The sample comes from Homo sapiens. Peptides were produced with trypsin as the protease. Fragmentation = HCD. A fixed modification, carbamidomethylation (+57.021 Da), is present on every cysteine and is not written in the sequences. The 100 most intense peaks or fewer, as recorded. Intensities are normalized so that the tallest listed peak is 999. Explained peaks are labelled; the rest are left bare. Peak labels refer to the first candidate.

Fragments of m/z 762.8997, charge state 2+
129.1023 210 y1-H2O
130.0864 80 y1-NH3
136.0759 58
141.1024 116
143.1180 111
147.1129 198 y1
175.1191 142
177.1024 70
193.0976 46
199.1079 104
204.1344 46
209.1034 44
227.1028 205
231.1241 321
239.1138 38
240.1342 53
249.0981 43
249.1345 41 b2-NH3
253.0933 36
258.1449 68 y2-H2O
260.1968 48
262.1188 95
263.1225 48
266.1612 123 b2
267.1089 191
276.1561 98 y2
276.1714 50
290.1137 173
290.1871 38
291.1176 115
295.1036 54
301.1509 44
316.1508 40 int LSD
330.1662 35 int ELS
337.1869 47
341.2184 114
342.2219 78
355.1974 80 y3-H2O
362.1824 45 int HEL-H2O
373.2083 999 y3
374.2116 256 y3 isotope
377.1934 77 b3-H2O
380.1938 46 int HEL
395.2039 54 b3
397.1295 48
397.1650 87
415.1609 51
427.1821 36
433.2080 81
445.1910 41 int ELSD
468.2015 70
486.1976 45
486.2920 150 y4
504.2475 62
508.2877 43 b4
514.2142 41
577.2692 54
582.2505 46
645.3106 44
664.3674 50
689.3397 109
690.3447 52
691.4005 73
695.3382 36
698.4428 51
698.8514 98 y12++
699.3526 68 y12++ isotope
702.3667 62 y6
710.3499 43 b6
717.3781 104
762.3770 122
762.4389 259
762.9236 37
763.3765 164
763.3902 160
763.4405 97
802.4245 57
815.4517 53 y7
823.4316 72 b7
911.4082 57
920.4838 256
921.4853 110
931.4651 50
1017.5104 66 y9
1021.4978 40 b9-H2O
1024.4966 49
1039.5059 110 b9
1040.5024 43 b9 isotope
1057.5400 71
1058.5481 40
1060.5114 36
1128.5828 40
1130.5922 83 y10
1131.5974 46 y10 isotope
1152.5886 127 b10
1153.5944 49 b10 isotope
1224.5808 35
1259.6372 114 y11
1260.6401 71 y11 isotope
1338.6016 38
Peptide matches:
1. KHELSDISELPEK [firm, 99%]
Elemental formula: C66H109N17O24
Monoisotopic mass: 1523.7831 Da
Bonds covered: 10 of 12
Species: Homo sapiens